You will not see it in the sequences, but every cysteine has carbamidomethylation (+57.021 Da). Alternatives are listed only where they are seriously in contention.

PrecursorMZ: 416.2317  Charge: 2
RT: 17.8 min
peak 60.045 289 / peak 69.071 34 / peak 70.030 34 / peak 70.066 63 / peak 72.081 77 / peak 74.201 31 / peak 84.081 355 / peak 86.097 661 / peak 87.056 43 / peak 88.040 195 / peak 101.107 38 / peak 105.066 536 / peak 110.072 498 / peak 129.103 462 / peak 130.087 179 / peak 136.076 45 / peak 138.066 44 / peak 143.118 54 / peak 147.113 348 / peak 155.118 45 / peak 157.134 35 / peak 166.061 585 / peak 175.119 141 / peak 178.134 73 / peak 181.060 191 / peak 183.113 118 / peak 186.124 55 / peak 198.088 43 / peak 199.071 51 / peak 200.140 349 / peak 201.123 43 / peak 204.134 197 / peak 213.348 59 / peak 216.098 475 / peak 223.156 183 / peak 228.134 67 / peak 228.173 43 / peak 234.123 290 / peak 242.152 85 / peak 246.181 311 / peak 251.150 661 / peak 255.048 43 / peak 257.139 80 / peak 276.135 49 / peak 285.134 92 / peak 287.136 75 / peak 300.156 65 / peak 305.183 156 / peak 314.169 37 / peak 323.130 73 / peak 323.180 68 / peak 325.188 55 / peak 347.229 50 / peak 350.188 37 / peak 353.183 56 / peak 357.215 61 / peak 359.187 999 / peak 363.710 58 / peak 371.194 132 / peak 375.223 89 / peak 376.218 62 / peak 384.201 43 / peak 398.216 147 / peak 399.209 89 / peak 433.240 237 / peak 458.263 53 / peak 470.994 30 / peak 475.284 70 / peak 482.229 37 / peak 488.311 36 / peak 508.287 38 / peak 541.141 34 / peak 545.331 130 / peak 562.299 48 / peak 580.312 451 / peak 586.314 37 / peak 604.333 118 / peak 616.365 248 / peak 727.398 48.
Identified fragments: {"y1 +K": 147.113, "y2 +V": 246.181, "y3 +E": 375.223, "y4 +I": 488.311, "y5 +G": 545.331, "y6 +A": 616.365, "b2 +SQ": 216.098, "b3 +A": 287.136, "y1-H2O": 129.103, "y1-NH3": 130.087, "y2-H2O": 228.173, "y3-H2O": 357.215, "y7-NH3": 727.398, "y7-H2O++": 363.710, "b2-H2O": 198.088, "b2-NH3": 199.071, "a1": 60.045, "int(AGI)": 242.152, "int(GIE)": 300.156, "int(AGIE)": 371.194, "Imm-V": 72.081, "Imm-K-NH3": 84.081, "Imm-L/I": 86.097, "Imm-K": 101.107}
Possible identities:
* SQAGIEVK, firm, 99%
Elemental formula: C35H62N10O13 | Precursor mass error: -1.1 ppm | From protein: Titin (Ttn, A2ASS6) | Taxon: Mus musculus | Neutral mass: 830.449 Da | Residues whose order the peaks leave open: S1-Q2
Likely also present: IHFGATGK (2+, m/z 415.73): y2 204.134, b2 251.150, y3 305.183, y4 376.218, b3 398.216, y5 433.240, y6 580.312

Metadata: Sampled organism(s): Mus musculus. The proteins were cleaved with trypsin. Fragmentation by HCD; spectra measured on Q Exactive HF.